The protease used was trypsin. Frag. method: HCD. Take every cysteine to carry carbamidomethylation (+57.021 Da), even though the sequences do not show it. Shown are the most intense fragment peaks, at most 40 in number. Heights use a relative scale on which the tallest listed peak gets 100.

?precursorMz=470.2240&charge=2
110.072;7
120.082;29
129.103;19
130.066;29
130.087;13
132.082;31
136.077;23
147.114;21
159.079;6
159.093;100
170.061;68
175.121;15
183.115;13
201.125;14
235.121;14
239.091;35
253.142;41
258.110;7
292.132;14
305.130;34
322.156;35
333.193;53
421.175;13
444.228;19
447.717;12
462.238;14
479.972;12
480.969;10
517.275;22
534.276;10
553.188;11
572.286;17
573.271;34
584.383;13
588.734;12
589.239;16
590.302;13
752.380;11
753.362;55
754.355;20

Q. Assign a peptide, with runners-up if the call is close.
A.
1. WYQQ[+0.9840]WK (0.98)

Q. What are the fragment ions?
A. W immonium (159.093) | y5+ (753.362) | y2+ (333.193) | a2+ (322.156) | y4-NH3+ (573.271) | Y immonium (136.077) | y1+ (147.114) | y1-H2O+ (129.103) | y3-H2O+ (444.228) | y4-H2O+ (572.286) | b4-H2O+ (589.239) | YQ internal (292.132) | y3+ (462.238) | y4+ (590.302) | y1-NH3+ (130.087) | YQQ[+0.9840] internal (421.175) | QQ[+0.9840] internal (258.110)

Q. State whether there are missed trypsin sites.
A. No missed sites.

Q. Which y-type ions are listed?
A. y1, y2, y3, y4 and y5.